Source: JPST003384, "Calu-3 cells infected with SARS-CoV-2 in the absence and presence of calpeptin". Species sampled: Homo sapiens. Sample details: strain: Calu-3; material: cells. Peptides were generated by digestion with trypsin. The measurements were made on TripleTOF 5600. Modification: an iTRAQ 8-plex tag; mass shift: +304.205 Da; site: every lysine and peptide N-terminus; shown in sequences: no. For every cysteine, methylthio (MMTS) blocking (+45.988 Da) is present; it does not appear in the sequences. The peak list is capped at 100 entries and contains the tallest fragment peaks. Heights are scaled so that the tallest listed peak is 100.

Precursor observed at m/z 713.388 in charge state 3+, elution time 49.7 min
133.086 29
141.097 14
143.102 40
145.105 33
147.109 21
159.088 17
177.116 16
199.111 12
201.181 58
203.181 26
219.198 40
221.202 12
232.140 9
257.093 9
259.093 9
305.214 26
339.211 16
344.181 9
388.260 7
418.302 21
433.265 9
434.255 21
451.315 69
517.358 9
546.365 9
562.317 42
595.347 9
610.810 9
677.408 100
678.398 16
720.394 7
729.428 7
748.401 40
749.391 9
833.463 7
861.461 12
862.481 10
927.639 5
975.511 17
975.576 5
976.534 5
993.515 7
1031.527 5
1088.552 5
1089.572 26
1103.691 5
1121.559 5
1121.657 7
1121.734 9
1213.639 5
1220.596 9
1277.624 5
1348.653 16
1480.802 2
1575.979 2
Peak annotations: 451.315 y1; 677.408 y3; 339.211 y3²⁺; 434.255 b1; 562.317 b2; 748.401 b3; 861.461 b4; 975.511 b5; 1089.572 b6; 1220.596 b7; 1348.653 b8; 720.394 a3
Potential peptides:
  EQWLNNMQIPEK: 0.99
Modifications: only the fixed ones | Molecular formula: C81[13C]14H152N24[15N]2O27S | Monoisotopic mass: 2137.1451 Da | Intensity explained: 40% | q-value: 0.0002 | Source protein: Spectrin beta chain, non-erythrocytic 1 (SPTBN1, Q01082) | Protein positions: 869-880 | Protein's organism: Homo sapiens | Residues whose order the peaks leave open: P10-E11